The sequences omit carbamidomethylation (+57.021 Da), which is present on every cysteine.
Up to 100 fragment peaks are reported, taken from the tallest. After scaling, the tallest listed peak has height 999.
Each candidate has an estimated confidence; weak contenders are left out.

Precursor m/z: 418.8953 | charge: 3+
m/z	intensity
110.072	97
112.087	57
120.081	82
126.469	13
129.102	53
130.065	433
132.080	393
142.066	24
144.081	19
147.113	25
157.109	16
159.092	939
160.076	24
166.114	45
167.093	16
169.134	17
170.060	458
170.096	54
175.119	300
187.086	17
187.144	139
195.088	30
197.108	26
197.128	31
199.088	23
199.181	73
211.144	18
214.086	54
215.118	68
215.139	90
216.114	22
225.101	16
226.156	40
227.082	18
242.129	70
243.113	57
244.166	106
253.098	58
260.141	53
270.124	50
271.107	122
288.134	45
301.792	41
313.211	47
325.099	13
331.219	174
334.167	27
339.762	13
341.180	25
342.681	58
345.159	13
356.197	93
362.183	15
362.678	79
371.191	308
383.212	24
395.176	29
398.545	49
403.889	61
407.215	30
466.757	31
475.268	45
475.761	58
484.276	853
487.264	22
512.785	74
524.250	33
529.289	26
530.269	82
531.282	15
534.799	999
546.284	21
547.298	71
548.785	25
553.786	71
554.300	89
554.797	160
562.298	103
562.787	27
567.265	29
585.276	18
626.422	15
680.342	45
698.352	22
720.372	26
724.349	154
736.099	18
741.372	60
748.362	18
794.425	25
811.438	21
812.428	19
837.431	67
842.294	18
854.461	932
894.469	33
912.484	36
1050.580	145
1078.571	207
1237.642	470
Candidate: WTILGHSERR
P(correct): 0.99
Other candidates: none in contention
Modified residues: none | Chemical formula: C55H87N19O15 | Theoretical neutral mass: 1253.6629 Da | Backbone bonds with an ion: 8 of 9 | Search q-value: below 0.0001 | Source protein: Triosephosphate isomerase (SMACR_02004, A0A8S8ZJU5) | Species: Sordaria macrospora | Order not fixed by the main ion series: S7-E8
Interpreted peaks: y1 = 175.119, y2 = 331.219, y2 2+ = 166.114, y4 = 547.298, y5 2+ = 342.681, y6 = 741.372, y6 2+ = 371.191, y7 = 854.461, y8 2+ = 484.276, y9 2+ = 534.799, b2 = 288.134, y1-H2O = 157.109, y2-H2O = 313.211, y4-H2O = 529.289, y4-NH3 = 530.269, y5-NH3 2+ = 334.167, y6-NH3 = 724.349, y6-H2O 2+ = 362.183, y6-NH3 2+ = 362.678, y7-NH3 = 837.431, y8-H2O 2+ = 475.268, y8-NH3 2+ = 475.761, y9-H2O = 1050.580, b2-H2O = 270.124, b3-H2O = 383.212, a2 = 260.141, int. GH-CO = 167.093, int. TI-CO = 187.144, int. GH = 195.088, int. TI-H2O = 197.128, int. TI = 215.139, imm. H = 110.072, imm. R-NH3 = 112.087, imm. W = 159.092

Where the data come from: Species of origin: Sordaria macrospora. Experimental condition: strain: R19027 (wild type); genotype: wild type; genome: PRJNA391581; material: mycelium; time: 7 days; medium: BMM liquid medium; method: trypsin digestion, pH 8. The proteins underwent trypsin digestion.